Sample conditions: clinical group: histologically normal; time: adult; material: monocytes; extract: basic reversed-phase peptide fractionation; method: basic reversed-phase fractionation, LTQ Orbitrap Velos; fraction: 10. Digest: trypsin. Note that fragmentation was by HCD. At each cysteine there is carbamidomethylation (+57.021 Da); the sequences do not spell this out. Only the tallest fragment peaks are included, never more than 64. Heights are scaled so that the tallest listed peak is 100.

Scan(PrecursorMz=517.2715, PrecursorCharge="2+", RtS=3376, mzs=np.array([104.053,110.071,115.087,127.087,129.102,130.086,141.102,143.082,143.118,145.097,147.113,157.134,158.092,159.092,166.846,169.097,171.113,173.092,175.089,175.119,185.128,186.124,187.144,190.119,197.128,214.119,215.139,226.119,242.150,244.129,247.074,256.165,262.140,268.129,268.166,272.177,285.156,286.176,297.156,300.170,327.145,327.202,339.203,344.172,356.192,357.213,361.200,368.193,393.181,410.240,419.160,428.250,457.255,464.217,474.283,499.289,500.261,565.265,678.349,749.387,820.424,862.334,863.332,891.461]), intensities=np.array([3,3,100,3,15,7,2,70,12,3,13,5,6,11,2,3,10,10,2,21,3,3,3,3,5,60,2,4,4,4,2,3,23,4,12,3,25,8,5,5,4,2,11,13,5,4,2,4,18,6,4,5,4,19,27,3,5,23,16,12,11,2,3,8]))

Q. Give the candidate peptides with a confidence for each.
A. [+43.0058]-VAAALTAMDK
Conf.: 99%

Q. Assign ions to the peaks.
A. {"imm M": 104.053, "a1": 115.087, "y1-H2O": 129.102, "y1-NH3": 130.086, "b1": 143.082, "internal TA-CO": 145.097, "y1": 147.113, "internal AL-CO": 157.134, "internal TA": 173.092, "internal AL": 185.128, "a2": 186.124, "internal LT-CO": 187.144, "internal LT-H2O": 197.128, "b2": 214.119, "internal LT": 215.139, "y2-H2O": 244.129, "internal MD": 247.074, "internal AAL": 256.165, "y2": 262.140, "internal ALT-H2O": 268.166, "b3": 285.156, "internal ALT": 286.176, "internal AAAL": 327.202, "b4": 356.192, "internal AALT": 357.213, "y3": 393.181, "internal TAMD": 419.160, "y4": 464.217, "y5": 565.265, "y6": 678.349, "y7": 749.387, "y8": 820.424, "y9": 891.461}

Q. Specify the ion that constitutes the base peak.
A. The ion a1 gives the peak at m/z 115.087; it corresponds to the first residue (V), charge 1+, minus CO.